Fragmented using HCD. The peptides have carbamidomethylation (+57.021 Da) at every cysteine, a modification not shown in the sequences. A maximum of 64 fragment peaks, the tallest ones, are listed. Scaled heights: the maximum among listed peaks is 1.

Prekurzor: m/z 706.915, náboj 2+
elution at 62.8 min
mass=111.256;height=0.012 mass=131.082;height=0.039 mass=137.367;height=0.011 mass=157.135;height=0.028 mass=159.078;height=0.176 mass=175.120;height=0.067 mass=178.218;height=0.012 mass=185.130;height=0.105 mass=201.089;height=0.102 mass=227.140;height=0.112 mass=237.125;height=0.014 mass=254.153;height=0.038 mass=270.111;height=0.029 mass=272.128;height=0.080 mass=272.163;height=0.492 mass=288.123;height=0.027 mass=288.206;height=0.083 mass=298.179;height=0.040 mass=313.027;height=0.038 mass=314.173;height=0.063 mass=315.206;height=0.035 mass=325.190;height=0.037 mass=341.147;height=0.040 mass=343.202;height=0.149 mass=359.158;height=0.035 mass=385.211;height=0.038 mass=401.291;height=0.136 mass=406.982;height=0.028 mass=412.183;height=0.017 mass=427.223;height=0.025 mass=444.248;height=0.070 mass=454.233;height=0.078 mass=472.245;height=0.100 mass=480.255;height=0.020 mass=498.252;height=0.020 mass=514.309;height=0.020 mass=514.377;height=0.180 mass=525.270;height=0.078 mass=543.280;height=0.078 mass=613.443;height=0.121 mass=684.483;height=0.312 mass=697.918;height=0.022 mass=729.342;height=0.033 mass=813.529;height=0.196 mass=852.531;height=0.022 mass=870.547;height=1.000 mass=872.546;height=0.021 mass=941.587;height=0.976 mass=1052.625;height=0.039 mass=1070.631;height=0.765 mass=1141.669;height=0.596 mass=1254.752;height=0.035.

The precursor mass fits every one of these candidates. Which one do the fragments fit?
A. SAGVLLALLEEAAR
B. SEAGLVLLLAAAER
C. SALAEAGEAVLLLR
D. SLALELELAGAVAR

Candidate C. Counting the matched b and y ions gives 3 for A, 2 for B, 18 for C and 3 for D.

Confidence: 99%
Peak identities:
y8: 870.547
y9: 941.587
y10: 1070.631
y11: 1141.669
b3: 272.163
y6: 684.483
y7: 813.529
y4: 514.377
b2: 159.078
b4: 343.202
y3: 401.291
y5: 613.443
int(AL): 185.130
int(AE): 201.089
b5: 472.245
y2: 288.206
int(AEA): 272.128
b5-H2O: 454.233
b6: 543.280
b6-H2O: 525.270
a5: 444.248
y1: 175.120
int(LAE): 314.173
a2: 131.082
y10-H2O: 1052.625
int(ALAE): 385.211
b3-H2O: 254.153
b4-H2O: 325.190
y12: 1254.752
a4: 315.206
b8: 729.342
int(AL-CO): 157.135
y8-H2O: 852.531